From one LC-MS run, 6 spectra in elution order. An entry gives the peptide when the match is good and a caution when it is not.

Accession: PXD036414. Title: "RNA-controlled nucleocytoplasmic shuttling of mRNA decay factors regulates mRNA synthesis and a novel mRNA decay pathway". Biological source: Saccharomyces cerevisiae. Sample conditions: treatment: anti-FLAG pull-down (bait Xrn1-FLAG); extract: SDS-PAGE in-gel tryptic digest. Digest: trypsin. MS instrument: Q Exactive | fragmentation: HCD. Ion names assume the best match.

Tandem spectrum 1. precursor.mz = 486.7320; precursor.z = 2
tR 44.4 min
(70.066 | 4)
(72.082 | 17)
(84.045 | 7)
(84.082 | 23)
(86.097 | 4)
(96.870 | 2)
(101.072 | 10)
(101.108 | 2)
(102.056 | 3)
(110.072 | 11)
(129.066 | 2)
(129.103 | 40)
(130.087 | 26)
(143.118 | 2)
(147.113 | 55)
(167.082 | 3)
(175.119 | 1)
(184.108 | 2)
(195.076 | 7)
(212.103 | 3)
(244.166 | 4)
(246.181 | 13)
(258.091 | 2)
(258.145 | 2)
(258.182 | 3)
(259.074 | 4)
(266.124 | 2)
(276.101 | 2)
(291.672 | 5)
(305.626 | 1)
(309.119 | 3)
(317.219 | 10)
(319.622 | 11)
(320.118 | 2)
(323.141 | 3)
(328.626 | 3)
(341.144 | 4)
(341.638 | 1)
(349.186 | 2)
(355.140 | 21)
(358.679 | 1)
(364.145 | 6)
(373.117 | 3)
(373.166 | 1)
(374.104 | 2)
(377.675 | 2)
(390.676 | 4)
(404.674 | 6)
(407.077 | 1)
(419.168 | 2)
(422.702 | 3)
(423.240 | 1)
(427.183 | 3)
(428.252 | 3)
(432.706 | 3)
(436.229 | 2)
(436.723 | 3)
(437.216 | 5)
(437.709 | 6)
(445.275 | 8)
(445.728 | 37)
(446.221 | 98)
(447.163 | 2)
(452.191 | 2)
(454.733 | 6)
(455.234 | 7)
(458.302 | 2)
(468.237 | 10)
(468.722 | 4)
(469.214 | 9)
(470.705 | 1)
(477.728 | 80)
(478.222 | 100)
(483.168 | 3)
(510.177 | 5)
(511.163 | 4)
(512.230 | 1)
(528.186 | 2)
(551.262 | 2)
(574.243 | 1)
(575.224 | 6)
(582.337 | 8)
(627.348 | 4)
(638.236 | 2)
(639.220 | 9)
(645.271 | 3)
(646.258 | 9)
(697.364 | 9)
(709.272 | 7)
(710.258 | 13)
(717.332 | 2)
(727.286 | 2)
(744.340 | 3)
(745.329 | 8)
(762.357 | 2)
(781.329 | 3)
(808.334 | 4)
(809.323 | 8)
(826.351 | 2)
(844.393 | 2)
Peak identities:
| m/z | ion |
|---|---|
| 147.113 | y1 +K |
| 246.181 | y2 +V |
| 317.219 | y3 +A |
| 445.275 | y4 +Q |
| 582.337 | y5 +H |
| 291.672 | y5 2+ |
| 697.364 | y6 +D |
| 349.186 | y6 2+ |
| 844.393 | y7 +M[Oxidation] |
| 422.702 | y7 2+ |
| 276.101 | b2 +QM[Oxidation] |
| 528.186 | b4 +DH |
| 328.626 | b5 2+ +Q |
| 727.286 | b6 +A |
| 364.145 | b6 2+ |
| 826.351 | b7 +V |
| 129.103 | y1-H2O |
| 130.087 | y1-NH3 |
| 428.252 | y4-NH3 |
| 212.103 | b2-CH4SO |
| 258.091 | b2-H2O |
| 259.074 | b2-NH3 |
| 373.117 | b3-H2O |
| 374.104 | b3-NH3 |
| 510.177 | b4-H2O |
| 511.163 | b4-NH3 |
| 638.236 | b5-H2O |
| 639.220 | b5-NH3 |
| 319.622 | b5-H2O 2+ |
| 320.118 | b5-NH3 2+ |
| 709.272 | b6-H2O |
| 710.258 | b6-NH3 |
| 355.140 | b6-H2O 2+ |
| 762.357 | b7-CH4SO |
| 808.334 | b7-H2O |
| 809.323 | b7-NH3 |
| 404.674 | b7-H2O 2+ |
| 101.072 | a1 |
| 454.733 | precursor-CH4SO 2+ |
| 477.728 | precursor-H2O 2+ |
| 478.222 | precursor-NH3 2+ |
| 266.124 | int(HQ) |
| 436.229 | int(HQAV) |
| 452.191 | int(DHQA) |
| 72.082 | imm. V |
| 84.045 | imm. Q-NH3 |
| 84.082 | imm. K-NH3 |
| 101.108 | imm. K |
| 110.072 | imm. H |
Call: QM[Oxidation]DHQAVK
Confidence in the match: 0.99
Theoretical neutral mass: 971.4495 Da; Precursor error: -0.0 ppm; Measured neutral mass: 971.449 Da; Stretches of unproven order: none

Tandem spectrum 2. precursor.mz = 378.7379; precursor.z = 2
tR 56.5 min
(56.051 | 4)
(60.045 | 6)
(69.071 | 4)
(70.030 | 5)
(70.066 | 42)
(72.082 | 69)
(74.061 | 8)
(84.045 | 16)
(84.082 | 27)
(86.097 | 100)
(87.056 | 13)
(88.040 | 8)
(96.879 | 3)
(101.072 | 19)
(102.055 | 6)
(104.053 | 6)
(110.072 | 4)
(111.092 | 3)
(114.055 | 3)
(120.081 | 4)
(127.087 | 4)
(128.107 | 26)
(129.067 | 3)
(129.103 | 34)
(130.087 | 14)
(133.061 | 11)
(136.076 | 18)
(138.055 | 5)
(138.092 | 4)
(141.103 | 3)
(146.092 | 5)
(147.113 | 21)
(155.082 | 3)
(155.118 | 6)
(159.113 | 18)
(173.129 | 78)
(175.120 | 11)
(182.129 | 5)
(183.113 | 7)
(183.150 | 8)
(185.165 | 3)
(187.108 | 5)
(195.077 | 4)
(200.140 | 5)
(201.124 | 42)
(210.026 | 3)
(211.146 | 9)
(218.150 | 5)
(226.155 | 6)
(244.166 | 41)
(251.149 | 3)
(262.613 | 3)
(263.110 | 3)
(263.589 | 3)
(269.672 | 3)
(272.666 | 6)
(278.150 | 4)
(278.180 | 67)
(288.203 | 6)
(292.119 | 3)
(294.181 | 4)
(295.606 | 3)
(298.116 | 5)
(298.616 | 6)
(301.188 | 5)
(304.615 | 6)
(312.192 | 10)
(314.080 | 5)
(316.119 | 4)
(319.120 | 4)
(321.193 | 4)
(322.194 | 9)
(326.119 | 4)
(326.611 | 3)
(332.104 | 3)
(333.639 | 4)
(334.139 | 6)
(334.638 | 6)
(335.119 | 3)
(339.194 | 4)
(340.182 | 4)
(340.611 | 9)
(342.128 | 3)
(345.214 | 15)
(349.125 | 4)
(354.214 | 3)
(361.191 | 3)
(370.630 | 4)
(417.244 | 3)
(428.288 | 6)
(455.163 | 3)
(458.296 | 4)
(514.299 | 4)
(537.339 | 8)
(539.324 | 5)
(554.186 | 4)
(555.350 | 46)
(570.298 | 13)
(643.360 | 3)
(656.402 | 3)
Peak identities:
| m/z | ion |
|---|---|
| 147.113 | y1 +K |
| 244.166 | y2 +P |
| 345.214 | y3 +T |
| 458.296 | y4 +L |
| 555.350 | y5 +P |
| 278.180 | y5 2+ |
| 656.402 | y6 +T |
| 201.124 | b2 +VT |
| 129.103 | y1-H2O |
| 130.087 | y1-NH3 |
| 226.155 | y2-H2O |
| 537.339 | y5-H2O |
| 183.113 | b2-H2O |
| 173.129 | a2 |
| 183.150 | int(PL-CO) |
| 211.146 | int(PL) |
| 294.181 | int(TPL-H2O) |
| 312.192 | int(TPL) |
| 70.066 | imm. P |
| 72.082 | imm. V |
| 74.061 | imm. T |
| 84.082 | imm. K-NH3 |
| 86.097 | imm. L/I |
Call: VTPLTPK selected as M+1
Confidence in the match: 0.60
Lower-ranked matches: SLPITPK selected as M+1 0.40
More than one peptide fits the precursor and some of the fragments.
Measured neutral mass: 755.461 Da (M+1 peak)

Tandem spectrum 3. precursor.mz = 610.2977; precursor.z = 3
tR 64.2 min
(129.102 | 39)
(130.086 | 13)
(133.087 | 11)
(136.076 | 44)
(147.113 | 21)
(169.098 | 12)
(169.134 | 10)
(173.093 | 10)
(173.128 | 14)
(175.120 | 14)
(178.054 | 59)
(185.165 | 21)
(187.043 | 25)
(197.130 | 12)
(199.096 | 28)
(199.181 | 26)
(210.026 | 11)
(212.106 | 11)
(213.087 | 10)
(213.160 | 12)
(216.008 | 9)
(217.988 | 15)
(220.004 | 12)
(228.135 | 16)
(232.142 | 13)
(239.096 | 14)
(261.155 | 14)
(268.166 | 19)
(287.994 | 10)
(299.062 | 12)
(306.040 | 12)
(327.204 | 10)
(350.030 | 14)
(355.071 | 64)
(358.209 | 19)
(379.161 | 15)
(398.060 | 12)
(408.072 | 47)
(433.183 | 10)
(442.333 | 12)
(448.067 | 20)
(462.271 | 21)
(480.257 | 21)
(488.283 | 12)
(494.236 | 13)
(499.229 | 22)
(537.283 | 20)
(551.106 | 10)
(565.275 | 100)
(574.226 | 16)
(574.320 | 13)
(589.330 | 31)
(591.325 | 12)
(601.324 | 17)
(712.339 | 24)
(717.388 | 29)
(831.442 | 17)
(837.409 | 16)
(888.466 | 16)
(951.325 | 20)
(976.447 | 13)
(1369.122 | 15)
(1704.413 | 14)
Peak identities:
| m/z | ion |
|---|---|
| 147.113 | y1 +K |
| 261.155 | y2 +N |
| 488.283 | y4 +NL |
| 589.330 | y5 +T |
| 717.388 | y7 +GA |
| 831.442 | y8 +N |
| 888.466 | y9 +G |
| 494.236 | b4 |
| 565.275 | b5 +A |
| 712.339 | b6 +F |
| 499.229 | b9 2+ +NNG |
| 129.102 | y1-H2O |
| 130.086 | y1-NH3 |
| 433.183 | int(FNNG) |
| 136.076 | imm. Y |
Call: RSSYAFNNGNGATNLNK selected as M+1
Confidence in the match: 0.98
Theoretical neutral mass: 1826.8660 Da; Measured neutral mass: 1827.871 Da (M+1 peak); Stretches of unproven order: R1-Y4, G11-A12, N14-L15

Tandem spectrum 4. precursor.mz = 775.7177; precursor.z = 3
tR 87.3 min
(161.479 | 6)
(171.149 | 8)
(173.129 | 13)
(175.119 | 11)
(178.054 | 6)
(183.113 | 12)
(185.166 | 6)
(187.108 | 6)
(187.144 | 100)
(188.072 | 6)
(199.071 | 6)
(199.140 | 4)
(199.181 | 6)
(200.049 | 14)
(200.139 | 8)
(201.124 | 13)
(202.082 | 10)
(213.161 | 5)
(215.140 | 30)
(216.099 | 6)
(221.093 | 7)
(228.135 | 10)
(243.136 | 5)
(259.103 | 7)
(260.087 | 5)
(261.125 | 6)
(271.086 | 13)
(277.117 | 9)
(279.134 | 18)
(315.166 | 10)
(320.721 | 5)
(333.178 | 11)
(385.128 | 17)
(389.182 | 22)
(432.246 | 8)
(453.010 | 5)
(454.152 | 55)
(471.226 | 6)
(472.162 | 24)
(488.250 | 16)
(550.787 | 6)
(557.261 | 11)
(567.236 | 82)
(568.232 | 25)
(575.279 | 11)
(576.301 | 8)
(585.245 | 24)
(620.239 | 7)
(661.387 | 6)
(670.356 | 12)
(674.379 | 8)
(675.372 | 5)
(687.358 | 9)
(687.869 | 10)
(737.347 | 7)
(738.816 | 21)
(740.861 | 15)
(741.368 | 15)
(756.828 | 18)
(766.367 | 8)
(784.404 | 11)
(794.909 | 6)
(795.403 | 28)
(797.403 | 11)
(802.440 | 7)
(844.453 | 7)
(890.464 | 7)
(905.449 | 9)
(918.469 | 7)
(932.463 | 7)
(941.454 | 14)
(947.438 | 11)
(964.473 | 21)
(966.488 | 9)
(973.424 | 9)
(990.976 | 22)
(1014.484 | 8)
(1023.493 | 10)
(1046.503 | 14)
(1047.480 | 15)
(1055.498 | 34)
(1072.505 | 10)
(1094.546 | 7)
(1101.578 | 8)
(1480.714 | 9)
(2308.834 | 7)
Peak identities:
| m/z | ion |
|---|---|
| 333.178 | y3 +GEK |
| 432.246 | y4 +V |
| 674.379 | y6 +EI |
| 1480.714 | y13 |
| 740.861 | y13 2+ |
| 797.403 | y14 2+ +L |
| 990.976 | y18 2+ |
| 1055.498 | y19 2+ +E |
| 215.140 | b2 +TI |
| 315.166 | y3-H2O |
| 1023.493 | y19-CH4SO 2+ |
| 1046.503 | y19-H2O 2+ |
| 585.245 | b6-H2O |
| 187.144 | a2 |
| 260.087 | int(GDS) |
| 741.368 | y13 2+ M+1 |
Call: TIEGDSQLSDEM[Oxidation]SIKEIVGEK selected as M+1
Confidence in the match: 0.85
Lower-ranked matches: another sequence or form 0.15
Theoretical neutral mass: 2323.1101 Da; Measured neutral mass: 2324.131 Da (M+1 peak); Stretches of unproven order: T1-I2, G4-Q7, S9-K15, E16-I17, G19-K21

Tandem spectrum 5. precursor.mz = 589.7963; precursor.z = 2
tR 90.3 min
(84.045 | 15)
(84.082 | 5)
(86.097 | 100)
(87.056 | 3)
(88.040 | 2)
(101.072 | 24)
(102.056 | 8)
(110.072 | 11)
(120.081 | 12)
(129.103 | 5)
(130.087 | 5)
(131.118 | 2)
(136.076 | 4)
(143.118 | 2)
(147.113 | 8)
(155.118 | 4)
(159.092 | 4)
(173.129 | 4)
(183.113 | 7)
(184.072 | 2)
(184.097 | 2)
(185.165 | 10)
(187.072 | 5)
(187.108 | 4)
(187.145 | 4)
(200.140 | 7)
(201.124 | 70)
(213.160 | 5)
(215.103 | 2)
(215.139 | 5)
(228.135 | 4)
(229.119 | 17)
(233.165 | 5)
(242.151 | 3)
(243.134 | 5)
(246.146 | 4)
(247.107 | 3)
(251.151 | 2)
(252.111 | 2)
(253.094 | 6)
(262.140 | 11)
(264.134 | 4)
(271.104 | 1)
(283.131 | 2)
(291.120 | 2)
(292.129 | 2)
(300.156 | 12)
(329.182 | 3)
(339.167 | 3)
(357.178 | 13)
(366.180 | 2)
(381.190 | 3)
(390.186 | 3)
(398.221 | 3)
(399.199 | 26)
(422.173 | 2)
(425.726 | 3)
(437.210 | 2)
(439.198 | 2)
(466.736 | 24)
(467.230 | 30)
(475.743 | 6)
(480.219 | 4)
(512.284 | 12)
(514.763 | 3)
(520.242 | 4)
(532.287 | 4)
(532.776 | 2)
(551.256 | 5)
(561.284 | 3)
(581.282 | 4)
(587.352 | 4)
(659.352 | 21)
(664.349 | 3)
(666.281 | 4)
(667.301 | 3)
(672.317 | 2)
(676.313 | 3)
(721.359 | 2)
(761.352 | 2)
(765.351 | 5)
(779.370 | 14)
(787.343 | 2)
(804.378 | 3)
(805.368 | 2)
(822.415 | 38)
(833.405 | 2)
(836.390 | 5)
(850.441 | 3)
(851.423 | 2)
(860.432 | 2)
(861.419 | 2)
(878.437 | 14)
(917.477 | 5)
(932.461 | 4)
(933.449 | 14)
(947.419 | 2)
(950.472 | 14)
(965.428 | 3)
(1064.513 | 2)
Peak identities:
| m/z | ion |
|---|---|
| 147.113 | y1 +K |
| 262.140 | y2 +D |
| 399.199 | y3 +H |
| 512.284 | y4 +I |
| 659.352 | y5 +F |
| 822.415 | y6 +Y |
| 950.472 | y7 +Q |
| 475.743 | y7 2+ |
| 532.287 | y8 2+ +L |
| 229.119 | b2 +N[Deamidated]L |
| 357.178 | b3 +Q |
| 520.242 | b4 +Y |
| 129.103 | y1-H2O |
| 130.087 | y1-NH3 |
| 381.190 | y3-H2O |
| 932.461 | y7-H2O |
| 933.449 | y7-NH3 |
| 466.736 | y7-H2O 2+ |
| 467.230 | y7-NH3 2+ |
| 339.167 | b3-H2O |
| 88.040 | a1 |
| 201.124 | a2 |
| 329.182 | a3 |
| 581.282 | precursor-NH3 2+ |
| 242.151 | int(LQ) |
| 251.151 | int(IH) |
| 253.094 | int(HD) |
| 264.134 | int(QY-CO) |
| 292.129 | int(QY) |
| 366.180 | int(IHD) |
| 398.221 | int(FIH) |
| 439.198 | int(QYF) |
| 561.284 | int(YFIH) |
| 84.045 | imm. Q-NH3 |
| 84.082 | imm. K-NH3 |
| 86.097 | imm. L/I |
| 101.072 | imm. Q |
| 110.072 | imm. H |
| 120.081 | imm. F |
| 136.076 | imm. Y |
Call: N[Deamidated]LQYFIHDK
Confidence in the match: 0.98
Theoretical neutral mass: 1177.5768 Da; Precursor error: +1.1 ppm; Measured neutral mass: 1177.578 Da; Stretches of unproven order: none

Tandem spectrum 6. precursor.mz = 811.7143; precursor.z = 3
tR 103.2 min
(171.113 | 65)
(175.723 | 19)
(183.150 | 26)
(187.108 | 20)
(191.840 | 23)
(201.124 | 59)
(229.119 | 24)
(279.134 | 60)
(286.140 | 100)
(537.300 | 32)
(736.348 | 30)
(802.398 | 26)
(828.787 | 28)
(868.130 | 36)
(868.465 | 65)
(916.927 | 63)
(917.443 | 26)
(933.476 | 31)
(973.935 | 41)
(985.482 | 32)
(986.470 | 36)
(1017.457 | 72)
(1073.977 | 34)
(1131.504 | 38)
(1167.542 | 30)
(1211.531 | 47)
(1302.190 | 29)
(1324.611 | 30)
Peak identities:
| m/z | ion |
|---|---|
| 1211.531 | y10 |
| 1324.611 | y11 +I |
| 736.348 | y12 2+ +F |
| 973.935 | y16 2+ |
| 1017.457 | y17 2+ +S |
| 1073.977 | y18 2+ +L |
| 1131.504 | y19 2+ +D |
| 171.113 | b2 +VA |
| 286.140 | b3 +D |
| 201.124 | int(LS) |
| 229.119 | int(DL) |
Call: VADLSDC[Carbamidomethyl]SLFIMDEADKM[Oxidation]LSR selected as M+1
Confidence in the match: 0.55
Lower-ranked matches: VADLSDC[Carbamidomethyl]SLFIM[Oxidation]DEADKMLSR selected as M+1 0.30
The site of the modification is ambiguous.
Measured neutral mass: 2432.121 Da (M+1 peak)